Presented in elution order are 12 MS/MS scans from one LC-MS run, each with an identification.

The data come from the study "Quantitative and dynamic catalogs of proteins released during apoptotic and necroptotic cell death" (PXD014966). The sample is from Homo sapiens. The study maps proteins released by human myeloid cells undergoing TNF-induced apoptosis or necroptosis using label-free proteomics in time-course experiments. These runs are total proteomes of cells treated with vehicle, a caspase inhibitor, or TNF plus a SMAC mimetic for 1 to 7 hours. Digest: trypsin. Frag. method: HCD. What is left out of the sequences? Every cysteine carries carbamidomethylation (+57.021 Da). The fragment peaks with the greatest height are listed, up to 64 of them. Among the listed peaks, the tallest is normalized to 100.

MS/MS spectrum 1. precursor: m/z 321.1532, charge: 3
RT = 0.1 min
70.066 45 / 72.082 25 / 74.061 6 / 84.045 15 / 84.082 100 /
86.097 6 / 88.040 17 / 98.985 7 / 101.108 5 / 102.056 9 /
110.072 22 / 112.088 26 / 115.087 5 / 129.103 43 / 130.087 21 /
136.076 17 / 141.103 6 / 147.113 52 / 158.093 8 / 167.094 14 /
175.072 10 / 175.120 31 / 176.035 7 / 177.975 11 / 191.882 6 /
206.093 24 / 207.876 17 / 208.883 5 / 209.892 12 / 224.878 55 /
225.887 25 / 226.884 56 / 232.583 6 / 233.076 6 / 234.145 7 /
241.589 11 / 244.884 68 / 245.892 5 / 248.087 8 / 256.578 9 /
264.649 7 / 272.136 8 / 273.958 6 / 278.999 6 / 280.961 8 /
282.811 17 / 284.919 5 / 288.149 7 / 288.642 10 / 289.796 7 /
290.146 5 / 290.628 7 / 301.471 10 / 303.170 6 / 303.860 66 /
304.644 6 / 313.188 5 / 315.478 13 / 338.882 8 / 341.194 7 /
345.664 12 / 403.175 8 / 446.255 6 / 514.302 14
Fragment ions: imm E-H2O 84.045, a1 88.040, imm E 102.056, imm R-NH3 112.088, y1-NH3 158.093, y1 175.120, b2 272.136, y6+++ 282.811, y4++ 288.149, y2 290.146, precursor-NH3+++ 315.478, y5++ 345.664
ID: DRDREDR
Estimated probability: 0.85
Other possibilities: nothing close
Calculated mass: 960.4373 Da
Bonds covered: 5 of 6
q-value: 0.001
Protein match: ATP-dependent RNA helicase DHX15 (DHX15, O43143)
Measured neutral mass: 960.438 Da
Order taken from the database: R4-E5

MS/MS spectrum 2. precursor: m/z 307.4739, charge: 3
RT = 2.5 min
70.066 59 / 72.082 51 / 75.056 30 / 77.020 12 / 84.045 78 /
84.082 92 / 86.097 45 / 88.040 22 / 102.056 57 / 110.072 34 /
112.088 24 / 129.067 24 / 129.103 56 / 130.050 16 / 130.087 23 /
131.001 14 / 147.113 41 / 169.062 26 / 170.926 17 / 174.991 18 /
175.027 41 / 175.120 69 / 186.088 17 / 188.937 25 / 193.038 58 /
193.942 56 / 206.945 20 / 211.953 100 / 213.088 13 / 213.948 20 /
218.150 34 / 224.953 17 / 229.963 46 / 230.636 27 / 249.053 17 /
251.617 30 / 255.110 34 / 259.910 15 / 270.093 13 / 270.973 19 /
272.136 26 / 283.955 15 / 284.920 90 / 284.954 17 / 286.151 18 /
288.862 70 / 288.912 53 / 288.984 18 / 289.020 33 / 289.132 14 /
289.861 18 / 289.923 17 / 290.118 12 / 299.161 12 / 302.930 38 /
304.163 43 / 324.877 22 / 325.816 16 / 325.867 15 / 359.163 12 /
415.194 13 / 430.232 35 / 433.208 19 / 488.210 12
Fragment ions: imm E-H2O 84.045, a1 88.040, imm E 102.056, imm R-NH3 112.088, y1 175.120, b2-NH3 255.110, b2 272.136, y2-H2O 286.151, y2 304.163, b3 359.163, y3-H2O 415.194, y3 433.208, b4 488.210
ID: DRSEEER
Estimated probability: 0.90
Other possibilities: nothing close
Calculated mass: 919.3995 Da
Bonds covered: 5 of 6
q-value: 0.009
Protein match: Moesin (MSN, P26038)
Measured neutral mass: 919.400 Da
Order taken from the database: D1-R2

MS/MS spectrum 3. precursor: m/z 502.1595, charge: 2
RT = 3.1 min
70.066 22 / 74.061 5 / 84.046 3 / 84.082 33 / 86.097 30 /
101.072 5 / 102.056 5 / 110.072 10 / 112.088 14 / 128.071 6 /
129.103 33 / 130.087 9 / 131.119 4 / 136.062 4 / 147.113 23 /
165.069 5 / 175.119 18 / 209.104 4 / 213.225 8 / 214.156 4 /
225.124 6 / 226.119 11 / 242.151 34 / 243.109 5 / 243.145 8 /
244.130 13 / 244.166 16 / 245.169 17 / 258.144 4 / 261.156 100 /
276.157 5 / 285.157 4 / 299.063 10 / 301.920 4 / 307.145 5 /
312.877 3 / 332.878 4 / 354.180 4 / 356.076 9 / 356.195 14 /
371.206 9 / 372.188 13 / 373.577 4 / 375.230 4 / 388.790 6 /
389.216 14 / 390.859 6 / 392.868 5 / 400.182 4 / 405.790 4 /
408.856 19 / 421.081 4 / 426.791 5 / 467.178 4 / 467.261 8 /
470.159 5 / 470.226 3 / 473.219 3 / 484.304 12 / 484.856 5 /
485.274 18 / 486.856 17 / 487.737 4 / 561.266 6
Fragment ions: imm K-NH3 84.082, y1-H2O 129.103, y1-NH3 130.087, y1 147.113, y2 307.145, y3 467.178, precursor-CH4SO++ 470.159
ID: M(ox)CDNCCK
Estimated probability: 0.90
Other possibilities: nothing close
Calculated mass: 1002.3027 Da
Bonds covered: 3 of 6
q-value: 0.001
Protein match: ATP-dependent DNA helicase Q1 (RECQL, P46063)
Measured neutral mass: 1002.304 Da
Order taken from the database: M1-N4

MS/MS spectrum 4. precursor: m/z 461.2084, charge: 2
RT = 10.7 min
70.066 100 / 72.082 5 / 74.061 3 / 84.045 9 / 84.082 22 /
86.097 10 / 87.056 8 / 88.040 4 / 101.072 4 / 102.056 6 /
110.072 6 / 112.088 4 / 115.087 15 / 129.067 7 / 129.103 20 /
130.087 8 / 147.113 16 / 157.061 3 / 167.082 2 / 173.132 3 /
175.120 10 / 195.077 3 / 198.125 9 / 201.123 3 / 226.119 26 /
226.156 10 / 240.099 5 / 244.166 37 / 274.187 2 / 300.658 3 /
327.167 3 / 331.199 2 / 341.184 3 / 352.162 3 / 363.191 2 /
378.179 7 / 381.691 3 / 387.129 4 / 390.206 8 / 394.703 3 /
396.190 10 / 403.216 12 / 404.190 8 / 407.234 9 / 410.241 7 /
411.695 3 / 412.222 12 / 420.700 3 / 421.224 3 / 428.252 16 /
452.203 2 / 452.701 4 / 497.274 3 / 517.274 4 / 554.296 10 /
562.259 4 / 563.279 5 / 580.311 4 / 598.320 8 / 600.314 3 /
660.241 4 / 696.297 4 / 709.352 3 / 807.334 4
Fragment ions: imm E-H2O 84.045, imm L/I 86.097, imm N 87.056, imm D 88.040, imm Q 101.072, a1 102.056, imm R-NH3 112.088, y1 175.120, b2-H2O 240.099, b3-H2O 387.129, y3 404.190, precursor-H2O++ 452.203, precursor-NH3++ 452.701, y4 517.274, y5-CH4SO 600.314
ID: EQM(ox)INDR
Estimated probability: 0.90
Other possibilities: nothing close
Calculated mass: 920.4022 Da
Bonds covered: 3 of 6
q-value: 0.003
Protein match: Anaphase-promoting complex subunit CDC26 (CDC26, Q8NHZ8)
Measured neutral mass: 920.402 Da
Order taken from the database: E1-M3, N5-D6

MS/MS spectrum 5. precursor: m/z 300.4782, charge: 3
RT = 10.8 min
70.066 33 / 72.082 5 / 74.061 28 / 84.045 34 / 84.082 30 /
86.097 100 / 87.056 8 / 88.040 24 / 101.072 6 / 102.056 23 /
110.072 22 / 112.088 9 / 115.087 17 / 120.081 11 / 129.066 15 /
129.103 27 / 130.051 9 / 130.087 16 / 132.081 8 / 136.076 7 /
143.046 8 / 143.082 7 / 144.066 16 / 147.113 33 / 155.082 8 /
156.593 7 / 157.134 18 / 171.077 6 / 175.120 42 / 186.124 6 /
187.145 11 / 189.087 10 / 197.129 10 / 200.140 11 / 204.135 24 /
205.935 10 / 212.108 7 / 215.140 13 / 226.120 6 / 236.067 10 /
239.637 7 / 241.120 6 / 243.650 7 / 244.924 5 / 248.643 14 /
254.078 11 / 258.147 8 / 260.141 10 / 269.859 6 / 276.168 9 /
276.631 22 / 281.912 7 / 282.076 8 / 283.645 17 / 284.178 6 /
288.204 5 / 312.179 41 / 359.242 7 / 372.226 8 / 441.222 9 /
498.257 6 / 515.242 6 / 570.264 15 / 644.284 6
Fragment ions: imm T 74.061, imm E-H2O 84.045, imm L/I 86.097, a1 88.040, imm E 102.056, imm H 110.072, imm R-NH3 112.088, y2++ 156.593, y1 175.120, a2 189.087, y3-H2O++ 212.108, y4-H2O++ 276.631, y2 312.179, y3 441.222, y4 570.264
ID: DTIEEHR
Estimated probability: 0.90
Other possibilities: nothing close
Calculated mass: 898.4145 Da
Bonds covered: 4 of 6
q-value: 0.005
Protein match: Tryptophan--tRNA ligase, cytoplasmic (WARS1, P23381)
Measured neutral mass: 898.413 Da
Order taken from the database: D1-I3

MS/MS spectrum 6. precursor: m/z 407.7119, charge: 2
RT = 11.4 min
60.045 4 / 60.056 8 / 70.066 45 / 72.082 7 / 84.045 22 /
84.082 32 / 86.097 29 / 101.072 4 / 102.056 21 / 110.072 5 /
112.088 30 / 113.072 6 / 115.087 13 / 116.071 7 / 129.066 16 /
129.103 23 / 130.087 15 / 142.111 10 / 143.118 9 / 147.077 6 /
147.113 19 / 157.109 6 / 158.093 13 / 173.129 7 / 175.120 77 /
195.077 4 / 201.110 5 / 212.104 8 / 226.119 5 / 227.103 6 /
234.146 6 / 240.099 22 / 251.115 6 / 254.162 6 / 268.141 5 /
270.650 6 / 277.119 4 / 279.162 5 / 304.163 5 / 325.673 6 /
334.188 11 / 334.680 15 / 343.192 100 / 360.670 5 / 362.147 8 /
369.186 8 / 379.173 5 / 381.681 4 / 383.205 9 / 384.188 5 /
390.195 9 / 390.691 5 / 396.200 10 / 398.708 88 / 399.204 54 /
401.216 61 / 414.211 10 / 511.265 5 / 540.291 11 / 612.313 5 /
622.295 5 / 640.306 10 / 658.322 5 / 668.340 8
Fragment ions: imm P 70.066, imm E-H2O 84.045, a2 101.072, imm E 102.056, imm R-NH3 112.088, b2 129.066, y1-H2O 157.109, y1-NH3 158.093, y1 175.120, internal-EP 227.103, b3-NH3 268.141, y2 304.163, y5-H2O++ 334.680, y3-H2O 383.205, y3-NH3 384.188, b4-H2O 396.200, precursor-H2O++ 398.708, precursor-NH3++ 399.204, y3 401.216, b4 414.211, b5 511.265, a6 612.313, b6-H2O 622.295, b6 640.306
ID: AGREPER
Estimated probability: 0.85
Other possibilities: nothing close
Calculated mass: 813.4093 Da
Bonds covered: 4 of 6
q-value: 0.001
Protein match: Lysosomal-associated transmembrane protein 4B (LAPTM4B, Q86VI4)
Measured neutral mass: 813.409 Da
Order taken from the database: A1-G2, R3-E4

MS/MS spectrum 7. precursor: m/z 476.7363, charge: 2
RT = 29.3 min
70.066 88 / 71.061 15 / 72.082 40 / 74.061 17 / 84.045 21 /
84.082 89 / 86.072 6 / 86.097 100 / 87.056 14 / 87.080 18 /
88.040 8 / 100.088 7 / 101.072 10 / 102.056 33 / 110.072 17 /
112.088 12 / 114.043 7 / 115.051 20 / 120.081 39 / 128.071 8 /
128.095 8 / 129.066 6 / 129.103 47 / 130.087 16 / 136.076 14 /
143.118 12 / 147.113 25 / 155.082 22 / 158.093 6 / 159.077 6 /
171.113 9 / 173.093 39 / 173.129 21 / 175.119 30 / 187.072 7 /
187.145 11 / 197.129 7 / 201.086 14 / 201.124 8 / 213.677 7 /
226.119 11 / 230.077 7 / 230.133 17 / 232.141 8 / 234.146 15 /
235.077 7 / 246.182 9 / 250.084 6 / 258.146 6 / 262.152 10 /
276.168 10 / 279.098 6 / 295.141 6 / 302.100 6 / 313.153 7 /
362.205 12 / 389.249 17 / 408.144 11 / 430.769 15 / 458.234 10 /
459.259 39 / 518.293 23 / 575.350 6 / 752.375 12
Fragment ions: imm V 72.082, imm E-H2O 84.045, imm K-NH3 84.082, imm D 88.040, imm E 102.056, y1-H2O 129.103, y1-NH3 130.087, imm Y 136.076, y1 147.113, a2 173.093, b2 201.086, y2 246.182, y6 752.375
ID: AEDYEVVK
Estimated probability: 0.90
Other possibilities: nothing close
Calculated mass: 951.4549 Da
Bonds covered: 3 of 7
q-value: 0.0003
Protein match: Rho-associated protein kinase 1 (ROCK1, Q13464)
Measured neutral mass: 951.458 Da
Order taken from the database: A1-E2, D3-V6

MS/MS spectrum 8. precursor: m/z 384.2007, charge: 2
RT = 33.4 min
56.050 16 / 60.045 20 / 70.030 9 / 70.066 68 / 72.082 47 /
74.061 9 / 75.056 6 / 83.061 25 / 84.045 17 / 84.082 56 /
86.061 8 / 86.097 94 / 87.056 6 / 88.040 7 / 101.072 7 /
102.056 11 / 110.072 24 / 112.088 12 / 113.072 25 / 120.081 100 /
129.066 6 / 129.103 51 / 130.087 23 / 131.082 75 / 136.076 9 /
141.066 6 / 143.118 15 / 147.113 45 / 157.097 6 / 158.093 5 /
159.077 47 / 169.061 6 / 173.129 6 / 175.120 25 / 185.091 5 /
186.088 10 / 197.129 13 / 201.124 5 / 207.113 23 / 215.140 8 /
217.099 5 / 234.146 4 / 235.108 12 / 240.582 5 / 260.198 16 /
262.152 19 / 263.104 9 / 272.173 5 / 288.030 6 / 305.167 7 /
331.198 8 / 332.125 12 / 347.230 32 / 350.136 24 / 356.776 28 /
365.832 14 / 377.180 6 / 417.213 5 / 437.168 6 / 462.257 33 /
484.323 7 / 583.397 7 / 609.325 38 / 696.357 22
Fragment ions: imm S 60.045, imm K-NH3 84.082, imm L/I 86.097, imm D 88.040, imm F 120.081, y1-H2O 129.103, y1-NH3 130.087, a2 131.082, b2-H2O 141.066, y1 147.113, b2 159.077, internal-SL-CO 173.129, internal-SL 201.124, internal-SF-CO 207.113, internal-SF-H2O 217.099, internal-SF 235.108, y2 260.198, internal-FD 263.104, y5++ 305.167, internal-SFD-H2O 332.125, y3 347.230, internal-SFD 350.136, internal-SFDS 437.168, y4 462.257, y5 609.325, y6 696.357
ID: ASFDSLK
Estimated probability: 0.99
Other possibilities: nothing close
Calculated mass: 766.3861 Da
Bonds covered: 6 of 6
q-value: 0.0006
Protein match: Proline-serine-threonine phosphatase-interacting protein 1 (PSTPIP1, O43586)
Measured neutral mass: 766.387 Da
Order taken from the database: none

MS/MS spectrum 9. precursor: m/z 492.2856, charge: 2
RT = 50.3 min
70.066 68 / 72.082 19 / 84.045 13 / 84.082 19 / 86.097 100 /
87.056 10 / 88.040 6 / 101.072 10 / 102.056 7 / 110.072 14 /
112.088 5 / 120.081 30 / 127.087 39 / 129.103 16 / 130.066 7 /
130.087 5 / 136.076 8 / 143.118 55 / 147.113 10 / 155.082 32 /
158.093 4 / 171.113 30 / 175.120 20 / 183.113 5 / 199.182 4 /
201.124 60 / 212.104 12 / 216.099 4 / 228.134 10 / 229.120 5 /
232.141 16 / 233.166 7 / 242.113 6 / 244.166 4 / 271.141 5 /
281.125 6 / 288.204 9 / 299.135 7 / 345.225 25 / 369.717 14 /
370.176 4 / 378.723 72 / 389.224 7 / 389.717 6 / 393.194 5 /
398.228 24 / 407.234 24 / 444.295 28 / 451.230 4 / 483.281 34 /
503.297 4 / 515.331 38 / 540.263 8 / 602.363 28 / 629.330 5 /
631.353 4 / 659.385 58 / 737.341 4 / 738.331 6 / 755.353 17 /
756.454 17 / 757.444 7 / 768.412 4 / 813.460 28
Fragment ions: imm P 70.066, imm V 72.082, imm L/I 86.097, imm R-NH3 112.088, internal-GP-CO 127.087, a2 143.118, internal-GP 155.082, y1-NH3 158.093, b2 171.113, y1 175.120, internal-GPG 212.104, internal-GSA 216.099, b3 228.134, y2 232.141, internal-PGS 242.113, internal-GPGS 299.135, y3 345.225, y8-H2O++ 369.717, y8++ 378.723, y9-H2O++ 398.228, y9++ 407.234, y4 444.295, b6-H2O 451.230, precursor-H2O++ 483.281, y5 515.331, y6 602.363, y7 659.385, y9 813.460
ID: GLGPGSAVLGR
Estimated probability: 0.99
Other possibilities: nothing close
Calculated mass: 982.5560 Da
Bonds covered: 9 of 10
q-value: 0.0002
Protein match: RAS protein activator like-3 (RASAL3, Q86YV0)
Measured neutral mass: 982.557 Da
Order taken from the database: G1-L2

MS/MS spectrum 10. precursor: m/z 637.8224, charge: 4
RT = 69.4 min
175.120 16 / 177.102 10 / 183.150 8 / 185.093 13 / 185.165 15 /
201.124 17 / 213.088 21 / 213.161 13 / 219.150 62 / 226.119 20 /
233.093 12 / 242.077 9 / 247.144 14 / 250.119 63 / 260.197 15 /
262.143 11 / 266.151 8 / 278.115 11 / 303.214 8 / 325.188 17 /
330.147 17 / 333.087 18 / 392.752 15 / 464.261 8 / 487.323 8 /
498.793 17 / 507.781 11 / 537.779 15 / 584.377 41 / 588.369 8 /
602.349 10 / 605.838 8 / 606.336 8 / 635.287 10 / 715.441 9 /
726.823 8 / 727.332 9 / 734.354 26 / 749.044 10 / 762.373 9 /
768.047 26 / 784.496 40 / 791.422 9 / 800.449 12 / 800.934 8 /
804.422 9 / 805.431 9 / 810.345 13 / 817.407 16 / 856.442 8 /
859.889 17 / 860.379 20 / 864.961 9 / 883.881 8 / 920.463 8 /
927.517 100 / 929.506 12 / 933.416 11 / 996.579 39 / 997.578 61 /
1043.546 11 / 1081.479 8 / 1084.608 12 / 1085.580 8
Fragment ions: a2 219.150, b2 247.144, y2 260.197, internal-VPQ 325.188, internal-GCD 333.087, y4 487.323, y5 584.377, y19+++ 749.044, y20+++ 768.047, y14-H2O++ 791.422, y15-NH3++ 856.442, b15-H2O++ 859.889, b15-NH3++ 860.379, y15++ 864.961, y16-NH3++ 920.463, b16++ 933.416, y9 997.578, y10 1084.608
ID: VFGCDLQEHLQHSGQEVPQVLK
Estimated probability: 0.90
Other possibilities: nothing close
Calculated mass: 2547.2540 Da
Bonds covered: 9 of 21
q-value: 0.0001
Protein match: Rho GTPase-activating protein 30 (ARHGAP30, Q7Z6I6)
Measured neutral mass: 2547.260 Da
Order taken from the database: V1-F2, C4-Q7, E8-H12, G14-E16, Q19-V20, L21-K22

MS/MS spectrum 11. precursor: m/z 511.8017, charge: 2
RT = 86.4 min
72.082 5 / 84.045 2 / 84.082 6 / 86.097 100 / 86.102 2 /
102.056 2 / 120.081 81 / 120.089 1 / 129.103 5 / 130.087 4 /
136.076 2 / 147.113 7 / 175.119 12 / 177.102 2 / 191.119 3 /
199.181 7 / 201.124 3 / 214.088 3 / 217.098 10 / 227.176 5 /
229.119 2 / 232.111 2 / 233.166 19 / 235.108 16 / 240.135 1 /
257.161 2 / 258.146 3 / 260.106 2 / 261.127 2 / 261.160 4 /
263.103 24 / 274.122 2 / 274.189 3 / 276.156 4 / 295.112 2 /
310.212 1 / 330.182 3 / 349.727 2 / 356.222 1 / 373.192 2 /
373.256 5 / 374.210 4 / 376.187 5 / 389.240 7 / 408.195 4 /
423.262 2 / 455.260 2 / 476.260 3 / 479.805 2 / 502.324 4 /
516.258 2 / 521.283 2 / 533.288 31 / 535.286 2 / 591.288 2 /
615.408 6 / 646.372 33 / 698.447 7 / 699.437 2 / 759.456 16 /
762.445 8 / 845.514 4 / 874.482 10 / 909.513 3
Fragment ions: imm E-H2O 84.045, imm K-NH3 84.082, imm L/I 86.097, imm E 102.056, imm F 120.081, y1-H2O 129.103, y1-NH3 130.087, y1 147.113, internal-LL-CO 199.181, internal-LL 227.176, a2 233.166, y2-H2O 258.146, internal-M(ox)L 261.127, b2 261.160, y2 276.156, internal-FM(ox) 295.112, internal-M(ox)LL 374.210, y3 389.240, b3 408.195, y7-CH4SO++ 423.262, y7++ 455.260, precursor-CH4SO++ 479.805, y4 502.324, b4 521.283, y5 615.408, y6-CH4SO 698.447, y6 762.445, y7-CH4SO 845.514, y7 909.513
ID: LFM(ox)LLLEK
Estimated probability: 0.99
Other possibilities: nothing close
Calculated mass: 1021.5882 Da
Bonds covered: 7 of 7
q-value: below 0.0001
Protein match: DNA damage-binding protein 1 (DDB1, Q16531)
Measured neutral mass: 1021.589 Da
Order taken from the database: none

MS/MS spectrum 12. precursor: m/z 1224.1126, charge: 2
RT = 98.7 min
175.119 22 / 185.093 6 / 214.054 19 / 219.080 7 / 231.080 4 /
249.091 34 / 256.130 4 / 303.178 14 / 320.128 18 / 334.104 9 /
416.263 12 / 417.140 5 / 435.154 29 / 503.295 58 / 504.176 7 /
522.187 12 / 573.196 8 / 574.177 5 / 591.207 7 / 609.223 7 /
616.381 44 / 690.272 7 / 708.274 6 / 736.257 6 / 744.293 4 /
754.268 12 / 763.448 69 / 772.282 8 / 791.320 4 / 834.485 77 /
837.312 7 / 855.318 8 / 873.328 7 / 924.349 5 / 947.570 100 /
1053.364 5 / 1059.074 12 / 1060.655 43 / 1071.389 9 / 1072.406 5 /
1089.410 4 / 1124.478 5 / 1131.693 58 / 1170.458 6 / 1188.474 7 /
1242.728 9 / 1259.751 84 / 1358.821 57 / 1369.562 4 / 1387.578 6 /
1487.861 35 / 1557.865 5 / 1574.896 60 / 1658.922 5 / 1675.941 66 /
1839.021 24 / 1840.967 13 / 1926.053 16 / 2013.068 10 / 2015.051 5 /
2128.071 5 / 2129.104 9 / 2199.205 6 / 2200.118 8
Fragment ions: y1 175.119, b2-CH4SO 185.093, internal-M(ox)A 219.080, b2-H2O 231.080, b2 249.091, b3-CH4SO 256.130, y2 303.178, b3 320.128, y3 416.263, b4-H2O 417.140, b4 435.154, y4 503.295, b5-H2O 504.176, b5 522.187, b6-H2O 591.207, b6 609.223, y5 616.381, a7 744.293, b7-H2O 754.268, y6 763.448, b7 772.282, y7 834.485, b8-H2O 855.318, b8 873.328, y8 947.570, y9 1060.655, b10-H2O 1071.389, b10 1089.410, b11-CH4SO 1124.478, y10 1131.693, b11-H2O 1170.458, b11 1188.474, y11-NH3 1242.728, y11 1259.751, y12 1358.821, b13-H2O 1369.562, b13 1387.578, y13 1487.861, y14-NH3 1557.865, y14 1574.896, y15-NH3 1658.922, y15 1675.941, y16 1839.021, y17 1926.053, y18 2013.068
ID: TM(ox)ADSSYTSEVQAILAFLSLQR
Estimated probability: 0.99
Other possibilities: nothing close
Calculated mass: 2446.2050 Da
Bonds covered: 20 of 21
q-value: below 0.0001
Protein match: Fermitin family homolog 3 (FERMT3, Q86UX7)
Measured neutral mass: 2446.211 Da
Order taken from the database: T1-M2